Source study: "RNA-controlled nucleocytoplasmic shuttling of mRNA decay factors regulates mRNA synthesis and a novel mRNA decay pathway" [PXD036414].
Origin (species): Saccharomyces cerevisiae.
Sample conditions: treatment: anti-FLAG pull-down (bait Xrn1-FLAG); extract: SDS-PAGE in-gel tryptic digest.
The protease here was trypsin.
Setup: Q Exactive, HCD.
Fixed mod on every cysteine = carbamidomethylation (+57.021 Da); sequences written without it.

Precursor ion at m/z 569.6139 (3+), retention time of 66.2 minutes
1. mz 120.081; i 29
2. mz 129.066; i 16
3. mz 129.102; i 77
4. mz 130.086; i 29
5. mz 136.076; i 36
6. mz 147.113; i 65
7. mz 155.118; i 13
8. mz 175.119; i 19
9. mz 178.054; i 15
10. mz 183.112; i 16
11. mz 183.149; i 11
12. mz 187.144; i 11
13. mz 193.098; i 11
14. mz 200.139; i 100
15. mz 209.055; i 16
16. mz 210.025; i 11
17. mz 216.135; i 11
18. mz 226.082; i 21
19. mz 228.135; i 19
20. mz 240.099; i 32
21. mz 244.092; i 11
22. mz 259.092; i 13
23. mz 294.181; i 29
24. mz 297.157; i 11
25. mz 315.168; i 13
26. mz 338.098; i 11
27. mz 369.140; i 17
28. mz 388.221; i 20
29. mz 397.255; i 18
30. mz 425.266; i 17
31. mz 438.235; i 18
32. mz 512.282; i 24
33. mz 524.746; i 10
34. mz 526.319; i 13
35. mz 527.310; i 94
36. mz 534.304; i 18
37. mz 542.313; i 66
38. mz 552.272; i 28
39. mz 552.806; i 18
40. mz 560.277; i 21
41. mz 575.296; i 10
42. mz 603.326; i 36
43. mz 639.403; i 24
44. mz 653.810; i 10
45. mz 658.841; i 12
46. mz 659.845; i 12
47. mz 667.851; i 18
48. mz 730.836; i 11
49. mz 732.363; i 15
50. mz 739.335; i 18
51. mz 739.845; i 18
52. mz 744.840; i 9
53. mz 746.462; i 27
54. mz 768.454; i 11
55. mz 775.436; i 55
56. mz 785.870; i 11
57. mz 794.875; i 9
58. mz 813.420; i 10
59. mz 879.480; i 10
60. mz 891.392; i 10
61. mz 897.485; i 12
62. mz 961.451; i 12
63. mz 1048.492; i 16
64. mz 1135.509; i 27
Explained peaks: y1+ +K at 147.113, y7+ at 775.436, y7++ at 388.221, y10++ +NSK at 552.806, y11++ +T at 603.326, y12++ +E at 667.851, b2+ +EN at 244.092, y1-H2O+ at 129.102, y1-NH3+ at 130.086, y12-H2O++ at 658.841, b2-H2O+ at 226.082, Imm-F at 120.081
Candidate peptides: {"ENEETNSKPEVGFVK": "strong"}
Modified residues: none; Precursor error: +2.3 ppm; Explained intensity: 27%; Bonds covered: 6 of 14; Source protein: Nucleoporin NUP133 (NUP133, P36161); Protein positions: 481-495; Protein's organism: Saccharomyces cerevisiae; Neutral mass: 1705.820 Da; Residues the ladder does not order: E1-N2, N6-K8, P9-V14